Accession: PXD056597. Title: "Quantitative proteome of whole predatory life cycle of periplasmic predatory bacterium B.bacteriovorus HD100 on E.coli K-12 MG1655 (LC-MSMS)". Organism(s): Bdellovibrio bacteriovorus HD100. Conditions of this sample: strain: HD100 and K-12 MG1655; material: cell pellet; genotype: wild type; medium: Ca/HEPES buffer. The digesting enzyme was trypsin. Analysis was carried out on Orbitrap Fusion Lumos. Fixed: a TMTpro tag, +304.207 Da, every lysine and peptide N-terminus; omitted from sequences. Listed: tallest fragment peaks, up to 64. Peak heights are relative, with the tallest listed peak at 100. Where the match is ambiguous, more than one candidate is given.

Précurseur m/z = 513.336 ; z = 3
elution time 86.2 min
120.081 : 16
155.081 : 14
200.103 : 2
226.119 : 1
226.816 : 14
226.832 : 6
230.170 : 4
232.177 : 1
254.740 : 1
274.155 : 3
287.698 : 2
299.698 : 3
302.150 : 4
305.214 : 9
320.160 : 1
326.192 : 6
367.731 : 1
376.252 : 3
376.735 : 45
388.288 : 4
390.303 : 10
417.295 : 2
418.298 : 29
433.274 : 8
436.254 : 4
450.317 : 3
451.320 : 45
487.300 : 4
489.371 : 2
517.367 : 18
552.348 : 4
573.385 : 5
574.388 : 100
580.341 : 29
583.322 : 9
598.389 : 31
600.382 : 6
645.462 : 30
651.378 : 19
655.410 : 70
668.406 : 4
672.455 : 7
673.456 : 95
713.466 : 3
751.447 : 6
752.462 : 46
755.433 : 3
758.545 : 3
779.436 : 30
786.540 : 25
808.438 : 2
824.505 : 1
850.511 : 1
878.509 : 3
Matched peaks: 451.320: y1; 598.389: y2; 299.698: y2^2+; 655.410: y3; 752.462: y4; 376.735: y4^2+; 433.274: y5^2+; 418.298: b1; 517.367: b2; 574.388: b3; 673.456: b4; 786.540: b5; 552.348: y8-NH3^2+; 390.303: a1; 489.371: a2; 645.462: a4; 758.545: a5; 155.081: internal-PG; 302.150: internal-PGF; 120.081: immonium F; 305.214: cleaved tag
Ranking:
  LVGVLPGFK	99%
Modifications: only the fixed ones
Molecular formula: C62[13C]14H126N12[15N]4O16
Theoretical neutral mass: 1536.9889 Da
Matched intensity: 76%
Bonds covered: 8 of 8
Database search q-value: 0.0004
Protein match: Phosphoenolpyruvate synthase (ppsA, Q6MIK2)
Position in protein: 394-402
Species: Bdellovibrio bacteriovorus
Precursor neutral mass: 1536.986 Da
Order taken from the database: none